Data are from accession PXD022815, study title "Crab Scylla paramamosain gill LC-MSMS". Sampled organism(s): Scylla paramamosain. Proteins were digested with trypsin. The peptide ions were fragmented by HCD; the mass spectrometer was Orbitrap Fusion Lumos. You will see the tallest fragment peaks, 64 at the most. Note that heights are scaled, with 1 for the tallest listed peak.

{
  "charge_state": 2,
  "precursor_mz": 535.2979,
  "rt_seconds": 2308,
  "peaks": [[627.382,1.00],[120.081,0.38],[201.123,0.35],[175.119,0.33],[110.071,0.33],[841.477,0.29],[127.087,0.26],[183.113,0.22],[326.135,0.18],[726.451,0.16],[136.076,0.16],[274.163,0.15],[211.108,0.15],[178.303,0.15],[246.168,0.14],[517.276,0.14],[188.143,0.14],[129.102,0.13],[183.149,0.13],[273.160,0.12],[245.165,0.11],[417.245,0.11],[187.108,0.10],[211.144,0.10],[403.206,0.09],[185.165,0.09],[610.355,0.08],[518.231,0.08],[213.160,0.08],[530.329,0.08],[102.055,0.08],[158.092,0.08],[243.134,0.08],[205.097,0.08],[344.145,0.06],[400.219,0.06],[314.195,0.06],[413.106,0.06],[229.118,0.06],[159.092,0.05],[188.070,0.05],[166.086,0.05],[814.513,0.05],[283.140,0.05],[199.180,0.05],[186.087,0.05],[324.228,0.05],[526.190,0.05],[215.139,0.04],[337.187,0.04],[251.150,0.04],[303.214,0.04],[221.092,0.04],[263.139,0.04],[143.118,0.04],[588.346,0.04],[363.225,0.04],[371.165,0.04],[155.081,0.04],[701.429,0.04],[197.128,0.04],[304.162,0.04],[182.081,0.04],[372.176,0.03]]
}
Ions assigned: y5 at 627.382, a2 at 201.123, y1 at 175.119, y7 at 841.477, b3-H2O at 326.135, y6 at 726.451, b2-H2O at 211.108, int PI-CO at 183.149, y3 at 417.245, int PI at 211.144, y5-NH3 at 610.355, y4 at 530.329, a1 at 102.055, y1-NH3 at 158.092, int LE at 243.134, b3 at 344.145, y3-NH3 at 400.219, y5 2+ at 314.195, b2 at 229.118, int PIL at 324.228, int LE-CO at 215.139, int VP at 197.128, y2 at 304.162
Candidate: EVDVPILER, 0.99
Modifications: none
Chemical formula: C47H80N12O16
Error: -0.3 ppm
Backbone bonds with an ion: 7 of 8
Protein: Peptidase S1 domain-containing protein (O3P69_001225, A0AAW0UPB3)
Taxon: Scylla paramamosain
Measured neutral mass: 1068.581 Da
Order not shown by the fragments: E1-V2